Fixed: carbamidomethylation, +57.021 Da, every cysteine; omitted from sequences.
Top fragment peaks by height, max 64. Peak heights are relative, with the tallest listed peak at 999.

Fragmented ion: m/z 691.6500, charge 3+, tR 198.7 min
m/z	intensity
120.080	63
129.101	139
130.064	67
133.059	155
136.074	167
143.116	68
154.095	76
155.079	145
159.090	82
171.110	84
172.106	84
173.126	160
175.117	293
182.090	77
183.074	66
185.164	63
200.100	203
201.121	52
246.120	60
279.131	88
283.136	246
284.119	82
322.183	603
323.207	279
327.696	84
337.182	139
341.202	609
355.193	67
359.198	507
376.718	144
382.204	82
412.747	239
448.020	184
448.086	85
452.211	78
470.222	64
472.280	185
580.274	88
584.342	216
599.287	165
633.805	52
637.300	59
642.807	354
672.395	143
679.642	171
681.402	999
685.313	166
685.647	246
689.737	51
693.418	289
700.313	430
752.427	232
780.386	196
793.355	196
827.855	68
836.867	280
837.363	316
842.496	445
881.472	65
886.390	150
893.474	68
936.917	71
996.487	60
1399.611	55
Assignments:
159.090  imm(W)
172.106  a2
173.126  TV-CO internal
175.117  y1
182.090  b2-H2O
183.074  b2-NH3
200.100  b2
201.121  TV internal
283.136  b3-H2O
284.119  b3-NH3
341.202  y6²⁺
359.198  y3
376.718  y7²⁺
382.204  b4-H2O
470.222  b5-NH3
584.342  y5
599.287  y12²⁺
633.805  y13-H2O²⁺
642.807  y13²⁺
681.402  y6
685.313  parent-H2O³⁺
685.647  parent-NH3³⁺
700.313  y14²⁺
752.427  y7
793.355  y15²⁺
827.855  y16-H2O²⁺
836.867  y16²⁺
837.363  y16²⁺ iso1
881.472  y8
936.917  y18²⁺
996.487  y9
1399.611  y14
Proposed peptide: QATVSWDSGGSDEAPPKPSR at M+1 (confidence 90%)
Mods: none | Molecular formula: C87H134N26O33 | Explained intensity: 58% | Bonds covered: 13 of 19 | Protein's organism: Homo sapiens

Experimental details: Origin (species): Homo sapiens. The sample: extract: multidrug inhibitor bead kinase enrichment; method: 2 m monolithic silica-C18 column, Q Exactive. Peptides were generated by digestion with trypsin. Precursor fragmentation: HCD.